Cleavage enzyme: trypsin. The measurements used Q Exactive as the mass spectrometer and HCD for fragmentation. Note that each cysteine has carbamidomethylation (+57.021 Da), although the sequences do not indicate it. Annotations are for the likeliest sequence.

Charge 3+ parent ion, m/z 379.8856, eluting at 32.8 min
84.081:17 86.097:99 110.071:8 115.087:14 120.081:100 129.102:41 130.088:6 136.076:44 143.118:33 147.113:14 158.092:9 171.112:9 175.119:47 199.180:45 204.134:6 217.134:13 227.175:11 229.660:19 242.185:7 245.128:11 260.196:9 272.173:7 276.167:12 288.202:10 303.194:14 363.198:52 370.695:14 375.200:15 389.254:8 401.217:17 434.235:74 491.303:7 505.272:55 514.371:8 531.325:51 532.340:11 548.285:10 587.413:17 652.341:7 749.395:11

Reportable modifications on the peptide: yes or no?
No, none.

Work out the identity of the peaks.
120.081 immonium F, 86.097 immonium L/I, 434.235 y4, 505.272 y5, 363.198 y3, 175.119 y1, 84.081 immonium K-17, 375.200 y7^2, 217.134 FP-28 internal, 276.167 y2, 749.395 y7, 245.128 FP internal, 158.092 y1-17, 389.254 b3, 242.185 b2, 652.341 y6

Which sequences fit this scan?
IKFPFAASTR [confident]

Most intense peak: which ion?
Ion: immonium F. m/z: 120.081. Corresponds to the immonium ion of phenylalanine.